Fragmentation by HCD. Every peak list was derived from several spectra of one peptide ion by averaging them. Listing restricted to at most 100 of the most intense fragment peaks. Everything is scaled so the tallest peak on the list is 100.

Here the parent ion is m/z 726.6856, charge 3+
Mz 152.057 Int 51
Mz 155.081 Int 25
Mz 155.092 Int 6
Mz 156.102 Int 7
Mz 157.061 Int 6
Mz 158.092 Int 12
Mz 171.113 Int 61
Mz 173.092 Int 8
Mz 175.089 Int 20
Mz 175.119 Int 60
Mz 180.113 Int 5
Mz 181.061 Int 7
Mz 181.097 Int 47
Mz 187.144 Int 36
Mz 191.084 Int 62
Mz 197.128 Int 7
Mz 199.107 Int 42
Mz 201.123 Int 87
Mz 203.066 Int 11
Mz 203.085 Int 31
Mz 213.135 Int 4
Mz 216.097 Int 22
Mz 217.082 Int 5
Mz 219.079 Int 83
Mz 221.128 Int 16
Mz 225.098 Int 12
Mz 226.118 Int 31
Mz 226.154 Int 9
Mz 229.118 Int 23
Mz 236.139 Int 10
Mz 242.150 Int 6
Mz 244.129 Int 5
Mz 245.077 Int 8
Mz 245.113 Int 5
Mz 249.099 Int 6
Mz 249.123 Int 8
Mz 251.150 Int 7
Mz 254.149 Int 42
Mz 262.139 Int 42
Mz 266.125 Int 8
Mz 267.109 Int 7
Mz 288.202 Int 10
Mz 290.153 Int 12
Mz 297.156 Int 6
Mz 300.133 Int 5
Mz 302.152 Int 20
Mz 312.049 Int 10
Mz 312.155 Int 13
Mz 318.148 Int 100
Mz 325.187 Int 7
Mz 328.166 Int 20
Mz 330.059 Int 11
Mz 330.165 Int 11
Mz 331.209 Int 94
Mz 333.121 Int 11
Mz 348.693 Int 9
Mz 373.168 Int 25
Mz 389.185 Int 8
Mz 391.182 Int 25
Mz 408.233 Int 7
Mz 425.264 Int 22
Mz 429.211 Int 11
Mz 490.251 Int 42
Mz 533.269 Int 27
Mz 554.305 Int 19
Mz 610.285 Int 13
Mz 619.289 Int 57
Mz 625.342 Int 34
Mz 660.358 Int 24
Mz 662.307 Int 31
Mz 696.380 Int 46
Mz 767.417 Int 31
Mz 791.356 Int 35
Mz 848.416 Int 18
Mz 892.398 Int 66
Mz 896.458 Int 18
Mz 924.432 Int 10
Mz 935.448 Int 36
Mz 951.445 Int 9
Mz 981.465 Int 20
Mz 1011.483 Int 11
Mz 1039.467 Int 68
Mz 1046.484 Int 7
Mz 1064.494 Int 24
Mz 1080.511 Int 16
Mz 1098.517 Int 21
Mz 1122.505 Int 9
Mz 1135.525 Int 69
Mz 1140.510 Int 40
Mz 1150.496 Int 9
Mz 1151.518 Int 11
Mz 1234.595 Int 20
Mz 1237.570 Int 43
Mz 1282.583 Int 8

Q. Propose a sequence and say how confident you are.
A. DITLSHQEGVSDEAAAEHIR
Posterior probability: 99%

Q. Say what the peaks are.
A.
ion	m/z
y1-NH3	158.092
y1	175.119
a2	201.123
y3++	213.135
internal GVS-H2O	226.118
b2	229.118
internal GVS	244.129
y2	288.202
b3-H2O	312.155
b3	330.165
y6++	348.693
internal EGVS	373.168
y3-NH3	408.233
y3	425.264
y4	554.305
y12-NH3++	619.289
y5	625.342
y6	696.380
y7	767.417
y8	896.458
b8	924.432
b9	981.465
y9	1011.483
y10	1098.517
y12-NH3	1237.570
b12	1282.583

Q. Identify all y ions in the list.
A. y1, y2, y3, y4, y5, y6, y7, y8, y9 and y10.